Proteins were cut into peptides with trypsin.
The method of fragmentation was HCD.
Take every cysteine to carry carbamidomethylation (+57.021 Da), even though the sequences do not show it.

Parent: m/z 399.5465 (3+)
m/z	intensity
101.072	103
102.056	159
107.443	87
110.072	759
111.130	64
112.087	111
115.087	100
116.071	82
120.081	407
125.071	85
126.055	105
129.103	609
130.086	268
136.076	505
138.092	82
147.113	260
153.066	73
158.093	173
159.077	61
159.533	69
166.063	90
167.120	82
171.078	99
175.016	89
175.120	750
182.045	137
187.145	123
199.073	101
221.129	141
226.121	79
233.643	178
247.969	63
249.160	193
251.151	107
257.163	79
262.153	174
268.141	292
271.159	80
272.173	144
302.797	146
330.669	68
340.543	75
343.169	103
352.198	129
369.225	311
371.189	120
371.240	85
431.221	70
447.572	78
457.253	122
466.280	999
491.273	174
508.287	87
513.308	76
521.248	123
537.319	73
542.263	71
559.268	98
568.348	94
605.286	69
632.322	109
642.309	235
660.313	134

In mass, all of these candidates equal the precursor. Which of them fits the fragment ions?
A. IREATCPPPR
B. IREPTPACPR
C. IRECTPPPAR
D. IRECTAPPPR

D - IRECTAPPPR. A count of matched b and y ions gives 6 for A, 3 for B, 5 for C and 8 for D.

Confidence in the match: 99%
Matched peaks: 102.056 [imm E] | 112.087 [imm R-NH3] | 158.093 [y1-NH3] | 175.120 [y1] | 233.643 [y4 2+] | 272.173 [y2] | 352.198 [y3-NH3] | 369.225 [y3] | 371.240 [a3] | 466.280 [y4] | 537.319 [y5] | 559.268 [b4] | 632.322 [a5] | 642.309 [b5-H2O] | 660.313 [b5]